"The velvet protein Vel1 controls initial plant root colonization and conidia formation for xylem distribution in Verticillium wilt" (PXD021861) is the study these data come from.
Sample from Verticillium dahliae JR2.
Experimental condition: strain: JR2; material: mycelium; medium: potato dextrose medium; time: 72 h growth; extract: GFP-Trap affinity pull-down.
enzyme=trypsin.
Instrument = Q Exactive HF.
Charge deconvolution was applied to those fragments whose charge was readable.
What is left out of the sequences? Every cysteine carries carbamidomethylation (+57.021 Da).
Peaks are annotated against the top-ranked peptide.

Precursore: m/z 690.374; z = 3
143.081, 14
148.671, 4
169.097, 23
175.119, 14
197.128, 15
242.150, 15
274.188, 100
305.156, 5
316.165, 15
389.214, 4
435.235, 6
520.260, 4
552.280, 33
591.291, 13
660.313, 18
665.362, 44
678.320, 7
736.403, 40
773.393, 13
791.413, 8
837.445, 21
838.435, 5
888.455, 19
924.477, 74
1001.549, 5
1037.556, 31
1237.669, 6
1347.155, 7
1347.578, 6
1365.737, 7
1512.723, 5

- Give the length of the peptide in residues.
  Residues: 20.

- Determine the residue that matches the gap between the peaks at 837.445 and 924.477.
  gap=87.032; residue=serine (S); residue mass=87.032

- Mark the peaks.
  143.081 b2; 169.097 int(PA); 175.119 y1; 197.128 int(VP); 242.150 b3; 274.188 y2; 316.165 int(PAF); 389.214 y3; 552.280 y4; 591.291 int(PAFFGA); 665.362 y5; 736.403 y6; 837.445 y7; 924.477 y8; 1037.556 y9; 1237.669 y11; 1365.737 y13

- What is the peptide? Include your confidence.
  AAVPAFFGASLLSTAIYDVR
Probability correct: 99%

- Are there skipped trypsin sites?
  There are none.